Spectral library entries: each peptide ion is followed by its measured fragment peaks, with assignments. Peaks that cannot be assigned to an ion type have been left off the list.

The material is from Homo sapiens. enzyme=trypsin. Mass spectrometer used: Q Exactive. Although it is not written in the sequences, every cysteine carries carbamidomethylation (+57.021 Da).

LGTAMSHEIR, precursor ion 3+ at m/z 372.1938
843.409 / 32 = y7
772.373 / 57 = y6
641.334 / 100 = y5
623.325 / 7 = y5-18
554.304 / 36 = y4
501.243 / 24 = y9^2+
492.238 / 34 = y9-18^2+
472.731 / 12 = y8^2+
422.209 / 26 = y7^2+
417.244 / 25 = y3
386.690 / 23 = y6^2+
321.170 / 23 = y5^2+
288.202 / 41 = y2
277.655 / 22 = y4^2+
244.165 / 9 = a3
230.113 / 12 = internal GTA
225.098 / 10 = internal SH
212.102 / 44 = internal GTA-18
175.118 / 26 = y1
173.091 / 10 = internal TA
171.112 / 11 = b2
159.076 / 11 = internal GT
145.097 / 13 = internal TA-28
143.118 / 8 = a2
141.065 / 14 = internal GT-18
Match confidence: 0.99